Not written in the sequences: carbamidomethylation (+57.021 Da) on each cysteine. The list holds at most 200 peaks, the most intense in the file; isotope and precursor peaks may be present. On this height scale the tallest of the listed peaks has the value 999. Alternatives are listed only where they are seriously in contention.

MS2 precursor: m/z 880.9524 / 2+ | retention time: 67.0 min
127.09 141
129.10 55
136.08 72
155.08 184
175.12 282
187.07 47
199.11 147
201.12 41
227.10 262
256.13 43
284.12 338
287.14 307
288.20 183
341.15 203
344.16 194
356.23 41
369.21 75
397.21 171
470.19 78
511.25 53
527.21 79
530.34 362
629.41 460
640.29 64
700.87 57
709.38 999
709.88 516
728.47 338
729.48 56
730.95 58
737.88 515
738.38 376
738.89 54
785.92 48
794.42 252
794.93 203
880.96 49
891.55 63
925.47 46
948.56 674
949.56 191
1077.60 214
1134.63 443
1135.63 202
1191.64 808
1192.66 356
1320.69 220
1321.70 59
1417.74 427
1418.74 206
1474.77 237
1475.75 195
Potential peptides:
#1 [+42.0106]-MLGPEGGEGYVVK[+114.0429]LR (0.99)
Mods: acetylation on the N-terminus and a diglycine remnant of ubiquitin on K13; Formula: C77H125N21O24S; Theoretical neutral mass: 1759.8927 Da; Precursor mass error: -1.4 ppm; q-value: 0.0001; Organism: Mus musculus; Observed mass: 1759.890 Da; Order not shown by the fragments: none
Explained peaks: 709.38: y12^2; 1191.64: y10; 948.56: y7; 709.88: y12^2 iso1; 737.88: y13^2; 629.41: y4; 1134.63: y9; 1417.74: y12; 738.38: y13^2 iso1; 530.34: y3; 284.12: int GPE; 728.47: y5; 287.14: b2; 175.12: y1; 227.10: int PE; 794.42: y14^2; 1474.77: y13; 1320.69: y11; 1077.60: y8; 1418.74: y12 iso1; 794.93: y14^2 iso1; 341.15: int GPEG; 344.16: b3; 949.56: y7 iso1; 155.08: int GP; 288.20: y2; 397.21: int LGPE; 199.11: int PE-28; 127.09: int GP-28; 527.21: int PEGGEG; 470.19: int PEGGE; 136.08: imm. Y; 891.55: y6; 1321.70: y11 iso1; 738.89: y13^2 iso2; 785.92: y14-17^2; 187.07: int EG

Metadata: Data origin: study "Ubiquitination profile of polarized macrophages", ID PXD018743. Sampled organism(s): Mus musculus. Sample details: material: macrophages; treatment: vehicle (PBS); extract: K-ε-GG ubiquitin remnant peptide enrichment. Digest: trypsin. Instrument: Q Exactive, HCD.